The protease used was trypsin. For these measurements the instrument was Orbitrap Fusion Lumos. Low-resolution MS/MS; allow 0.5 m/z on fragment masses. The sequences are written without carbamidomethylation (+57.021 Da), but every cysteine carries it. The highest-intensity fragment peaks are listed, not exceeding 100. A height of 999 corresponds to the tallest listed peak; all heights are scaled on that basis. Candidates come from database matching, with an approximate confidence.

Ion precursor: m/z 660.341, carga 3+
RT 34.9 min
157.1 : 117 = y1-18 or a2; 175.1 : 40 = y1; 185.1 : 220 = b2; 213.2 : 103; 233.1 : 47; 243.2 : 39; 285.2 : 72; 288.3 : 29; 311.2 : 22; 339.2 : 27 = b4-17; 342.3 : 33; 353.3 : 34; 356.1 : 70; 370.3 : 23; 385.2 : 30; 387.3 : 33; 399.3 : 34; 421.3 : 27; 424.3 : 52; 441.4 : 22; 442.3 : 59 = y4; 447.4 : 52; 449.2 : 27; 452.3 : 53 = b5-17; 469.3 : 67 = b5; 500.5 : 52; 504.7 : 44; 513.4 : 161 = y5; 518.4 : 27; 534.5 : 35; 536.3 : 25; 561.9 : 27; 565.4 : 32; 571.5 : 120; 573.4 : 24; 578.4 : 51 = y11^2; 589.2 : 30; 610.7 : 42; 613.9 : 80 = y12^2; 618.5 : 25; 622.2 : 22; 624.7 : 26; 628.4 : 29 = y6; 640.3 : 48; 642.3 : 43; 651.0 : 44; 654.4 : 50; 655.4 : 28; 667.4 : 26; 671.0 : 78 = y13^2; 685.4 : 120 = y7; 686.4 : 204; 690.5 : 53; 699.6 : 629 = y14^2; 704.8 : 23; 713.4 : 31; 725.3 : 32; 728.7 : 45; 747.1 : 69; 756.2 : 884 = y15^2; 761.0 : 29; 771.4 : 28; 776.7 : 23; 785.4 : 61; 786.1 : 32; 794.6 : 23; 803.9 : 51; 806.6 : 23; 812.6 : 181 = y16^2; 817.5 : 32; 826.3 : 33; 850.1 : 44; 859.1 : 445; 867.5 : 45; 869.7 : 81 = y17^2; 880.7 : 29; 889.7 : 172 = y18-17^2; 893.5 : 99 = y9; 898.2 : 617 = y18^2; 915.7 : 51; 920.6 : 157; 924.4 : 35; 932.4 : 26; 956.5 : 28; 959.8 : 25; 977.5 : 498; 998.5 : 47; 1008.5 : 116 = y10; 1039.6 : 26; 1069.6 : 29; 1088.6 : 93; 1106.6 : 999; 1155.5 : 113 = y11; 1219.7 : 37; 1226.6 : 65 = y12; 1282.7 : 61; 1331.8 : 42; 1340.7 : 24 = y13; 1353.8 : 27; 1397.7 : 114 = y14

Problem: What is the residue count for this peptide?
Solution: 20 residues in total.

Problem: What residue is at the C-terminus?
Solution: The residue is arginine (R).

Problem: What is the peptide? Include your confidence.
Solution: AIGNLLGNAFDHAGDAPAVR
Probability correct: 99%

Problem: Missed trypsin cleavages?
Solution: Zero.

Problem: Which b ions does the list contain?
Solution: b2 and b5.

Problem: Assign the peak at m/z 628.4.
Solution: Identity of m/z 628.4: y6 - the last 6 residues (DAPAVR), charge 1+.